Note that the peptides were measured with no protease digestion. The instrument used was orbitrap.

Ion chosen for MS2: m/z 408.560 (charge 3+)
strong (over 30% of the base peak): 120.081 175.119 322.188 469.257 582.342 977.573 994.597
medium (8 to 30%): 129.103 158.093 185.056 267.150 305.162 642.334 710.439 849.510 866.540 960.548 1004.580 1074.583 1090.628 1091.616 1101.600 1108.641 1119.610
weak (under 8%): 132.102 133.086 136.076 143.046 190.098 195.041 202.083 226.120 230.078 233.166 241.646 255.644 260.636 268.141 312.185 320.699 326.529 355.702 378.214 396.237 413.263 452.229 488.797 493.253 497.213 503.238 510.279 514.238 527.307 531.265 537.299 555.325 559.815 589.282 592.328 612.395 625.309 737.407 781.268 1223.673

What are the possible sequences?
{"DNQRKLFFR": "almost certain, 99%"}

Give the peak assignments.
469.257 = y3 | 994.597 = y7 | 582.342 = y4 | 120.081 = imm(F) | 175.119 = y1 | 977.573 = y7-NH3 | 322.188 = y2 | 1108.641 = y8 | 1091.616 = y8-NH3 | 710.439 = y5 | 305.162 = y2-NH3 | 866.540 = y6 | 642.334 = b5 | 849.510 = y6-NH3 | 158.093 = y1-NH3 | 452.229 = y3-NH3 | 1223.673 = parent | 230.078 = b2 | 413.263 = internal QRK | 514.238 = b4 | 527.307 = internal NQRK | 737.407 = b6-H2O | 497.213 = b4-NH3 | 202.083 = a2 | 625.309 = b5-NH3 | 378.214 = b6^2+